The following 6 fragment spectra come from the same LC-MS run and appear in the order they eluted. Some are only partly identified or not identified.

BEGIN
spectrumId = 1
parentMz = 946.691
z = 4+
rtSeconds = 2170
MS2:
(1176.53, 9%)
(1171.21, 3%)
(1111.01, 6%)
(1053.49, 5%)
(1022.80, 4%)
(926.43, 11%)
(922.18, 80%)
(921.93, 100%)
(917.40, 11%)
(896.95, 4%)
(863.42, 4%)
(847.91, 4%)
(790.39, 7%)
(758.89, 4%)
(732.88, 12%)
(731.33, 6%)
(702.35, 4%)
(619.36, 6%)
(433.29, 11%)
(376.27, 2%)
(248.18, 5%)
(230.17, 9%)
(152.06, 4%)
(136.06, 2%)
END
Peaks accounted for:
mz,ion
230.17,tag ion
376.27,y1
433.29,y2
619.36,y4
702.35,b9(2+)
731.33,b5
732.88,y9(2+)
758.89,b10(2+)
790.39,y10(2+)
847.91,y11(2+)
863.42,y6
896.95,b12(2+)
917.40,b7
921.93,parent-98(4+)
922.18,parent-98(4+)+i
1053.49,b15-98(2+)
1111.01,b16-98(2+)
Candidate: [TMT6plex]-AEEGDADEK[TMT6plex]LFEES[Phospho]DDK[TMT6plex]EDEDADGK[TMT6plex] as its M+1 isotope (confident, 99%)
PTMs: a TMT 6/10/11-plex tag on the N-terminus, a TMT 6/10/11-plex tag on K9, phosphorylation on S14, a TMT 6/10/11-plex tag on K17 and a TMT 6/10/11-plex tag on K25
Intensity explained: 88%
Organism: Homo sapiens

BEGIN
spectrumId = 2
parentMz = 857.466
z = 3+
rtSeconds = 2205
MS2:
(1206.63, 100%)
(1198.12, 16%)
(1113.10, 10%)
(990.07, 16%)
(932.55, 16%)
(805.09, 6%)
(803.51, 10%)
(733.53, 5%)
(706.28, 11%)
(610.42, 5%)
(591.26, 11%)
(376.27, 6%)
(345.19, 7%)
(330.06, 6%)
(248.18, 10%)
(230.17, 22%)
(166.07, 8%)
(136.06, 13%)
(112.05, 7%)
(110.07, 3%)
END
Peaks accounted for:
mz,ion
230.17,tag ion
345.19,b1
376.27,y1
591.26,b3
610.42,y4(2+)
706.28,b4
733.53,y2
803.51,y7(2+)
932.55,y9(2+)
990.07,y10(2+)
1113.10,y12(2+)
Candidate: [TMT6plex]-DMDDEESWIK[TMT6plex]EK[TMT6plex]K[TMT6plex] as its M+1 isotope (confident, 99%)
PTMs: a TMT 6/10/11-plex tag on the N-terminus, a TMT 6/10/11-plex tag on K10, a TMT 6/10/11-plex tag on K12 and a TMT 6/10/11-plex tag on K13
Intensity explained: 42%
Organism: Homo sapiens

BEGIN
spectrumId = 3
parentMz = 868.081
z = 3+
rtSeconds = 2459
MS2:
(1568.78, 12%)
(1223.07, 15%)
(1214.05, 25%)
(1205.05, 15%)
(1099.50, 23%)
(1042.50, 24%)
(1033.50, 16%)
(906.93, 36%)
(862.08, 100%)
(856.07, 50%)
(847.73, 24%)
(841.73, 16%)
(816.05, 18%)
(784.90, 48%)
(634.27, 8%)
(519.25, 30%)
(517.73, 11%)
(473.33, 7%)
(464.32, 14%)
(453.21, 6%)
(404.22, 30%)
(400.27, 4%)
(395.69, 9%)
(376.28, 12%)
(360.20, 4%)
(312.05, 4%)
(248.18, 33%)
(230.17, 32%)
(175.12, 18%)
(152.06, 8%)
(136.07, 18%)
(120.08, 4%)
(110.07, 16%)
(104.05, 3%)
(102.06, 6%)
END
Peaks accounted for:
mz,ion
102.06,imm. E
110.07,imm. H
175.12,y1
230.17,tag ion
395.69,y6(2+)
400.27,b2
404.22,y3
453.21,y7(2+)
517.73,y8(2+)
519.25,y4
634.27,y5
784.90,b11(2+)
862.08,parent-18(3+)
906.93,b13(2+)
1033.50,b15-18(2+)
1042.50,b15(2+)
1568.78,b11
Candidate: [TMT6plex]-GLEYLYLNVHDEDRDDQTR and a sodium ion in place of a proton (+21.982 Da), position not fixed by the fragments (possible, 40%)

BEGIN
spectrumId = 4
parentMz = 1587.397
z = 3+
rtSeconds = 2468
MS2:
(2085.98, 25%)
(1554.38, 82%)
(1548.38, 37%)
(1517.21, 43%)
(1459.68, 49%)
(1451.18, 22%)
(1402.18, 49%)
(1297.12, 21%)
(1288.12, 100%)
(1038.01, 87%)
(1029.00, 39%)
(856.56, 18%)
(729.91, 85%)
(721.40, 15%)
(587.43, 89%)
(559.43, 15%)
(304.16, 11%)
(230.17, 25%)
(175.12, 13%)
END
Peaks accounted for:
mz,ion
175.12,y1
230.17,tag ion
304.16,y2
559.43,a1
587.43,b1
721.40,y10-17(2+)
729.91,y10(2+)
856.56,b4
1029.00,y15-18(2+)
1038.01,y15(2+)
2085.98,b15
Candidate: [TMT6plex]-K[TMT6plex]PATPAEDDEDDDIDLFGS[Phospho]DNEEEDK[TMT6plex]EAAQLREER as its M+1 isotope (possible, 55%)

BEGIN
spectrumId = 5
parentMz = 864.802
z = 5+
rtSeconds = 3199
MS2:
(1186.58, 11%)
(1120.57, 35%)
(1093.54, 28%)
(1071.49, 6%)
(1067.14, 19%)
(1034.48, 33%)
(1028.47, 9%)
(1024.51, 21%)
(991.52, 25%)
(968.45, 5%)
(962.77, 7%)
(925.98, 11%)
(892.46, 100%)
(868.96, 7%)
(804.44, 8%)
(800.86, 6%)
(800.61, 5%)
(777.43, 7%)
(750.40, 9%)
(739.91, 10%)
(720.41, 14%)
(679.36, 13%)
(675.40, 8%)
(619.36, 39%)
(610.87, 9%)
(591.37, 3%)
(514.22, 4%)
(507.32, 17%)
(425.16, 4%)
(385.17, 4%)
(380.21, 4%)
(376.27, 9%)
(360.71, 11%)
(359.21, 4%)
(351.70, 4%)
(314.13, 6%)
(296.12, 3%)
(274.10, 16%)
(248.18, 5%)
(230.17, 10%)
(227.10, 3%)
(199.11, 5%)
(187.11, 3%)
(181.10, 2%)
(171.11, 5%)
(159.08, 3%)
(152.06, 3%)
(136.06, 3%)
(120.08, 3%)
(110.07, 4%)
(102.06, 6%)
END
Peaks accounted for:
mz,ion
102.06,imm. E
110.07,imm. H
120.08,imm. F
171.11,internal-PT-28
181.10,internal-PT-18
199.11,internal-PT
227.10,internal-EP
230.17,tag ion
274.10,internal-TGD
296.12,internal-PTD-18
314.13,internal-PTD
359.21,b1
376.27,y1
385.17,internal-PTDA
507.32,y2
591.37,a3
610.87,y7(2+)
619.36,b3
675.40,y8(2+)
679.36,y4
720.41,b4
739.91,y9(2+)
750.40,y5
777.43,b5
804.44,y10(2+)
868.96,y11(2+)
892.46,b6
925.98,y12(2+)
962.77,y20(3+)
991.52,b7
1067.14,y23(3+)
1093.54,y15-98(2+)
1120.57,b8
1186.58,y16-98(2+)
Candidate: [TMT6plex]-EFITGDVEPTDAESEWHS[Phospho]ENEEEEK[TMT6plex]LAGDMK[TMT6plex] as its M+1 isotope (probable, 90%); or [TMT6plex]-EFITGDVEPTDAES[Phospho]EWHSENEEEEK[TMT6plex]LAGDMK[TMT6plex] as its M+1 isotope (unlikely, 5%)
The fragments leave the site open.
PTMs: a TMT 6/10/11-plex tag on the N-terminus, phosphorylation on S18, a TMT 6/10/11-plex tag on K25 and a TMT 6/10/11-plex tag on K31
Intensity explained: 78%
Organism: Homo sapiens

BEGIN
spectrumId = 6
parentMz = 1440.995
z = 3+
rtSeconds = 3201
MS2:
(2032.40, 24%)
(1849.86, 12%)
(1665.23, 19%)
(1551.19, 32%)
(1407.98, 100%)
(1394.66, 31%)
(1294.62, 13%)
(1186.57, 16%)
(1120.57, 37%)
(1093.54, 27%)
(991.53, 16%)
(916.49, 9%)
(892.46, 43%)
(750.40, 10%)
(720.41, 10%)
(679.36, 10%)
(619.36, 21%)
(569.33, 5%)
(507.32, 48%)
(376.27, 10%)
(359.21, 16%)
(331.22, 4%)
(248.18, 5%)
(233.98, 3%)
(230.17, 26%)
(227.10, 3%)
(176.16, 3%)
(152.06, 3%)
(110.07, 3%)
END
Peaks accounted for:
mz,ion
110.07,imm. H
227.10,internal-EP
230.17,tag ion
331.22,a1
359.21,b1
376.27,y1
507.32,y2
619.36,b3
679.36,y4
720.41,b4
750.40,y5
892.46,b6
991.53,b7
1093.54,y15-98(2+)
1120.57,b8
1186.57,y16-98(2+)
1294.62,y18-98(2+)
1394.66,y20-98(2+)
1849.86,b15
Candidate: [TMT6plex]-EFITGDVEPTDAESEWHS[Phospho]ENEEEEK[TMT6plex]LAGDMK[TMT6plex] as its M+2 isotope (probable, 85%)
PTMs: a TMT 6/10/11-plex tag on the N-terminus, phosphorylation on S18, a TMT 6/10/11-plex tag on K25 and a TMT 6/10/11-plex tag on K31
Intensity explained: 64%
Organism: Homo sapiens

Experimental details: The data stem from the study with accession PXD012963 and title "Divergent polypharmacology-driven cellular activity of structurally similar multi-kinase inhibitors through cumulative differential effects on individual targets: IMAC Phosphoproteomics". Biological source: Homo sapiens. The study compares two structurally related multi-kinase inhibitors, foretinib and cabozantinib, in lung cancer cells to explain their different anticancer activity. This dataset holds IMAC phosphoproteomics of H1155 cells treated with either drug or DMSO in duplicate, with all six samples combined in one TMT 6-plex pool and split into fractions. The sample: strain: NCI-H1155; material: cells; health: lung cancer cell line; dose: 1 µM; time: 3 h; extract: IMAC phosphopeptide enrichment; tmt channels: DMSO vehicle, foretinib, cabozantinib (duplicates each). The peptides come from proteins digested with trypsin. The mass spectrometer was Q Exactive.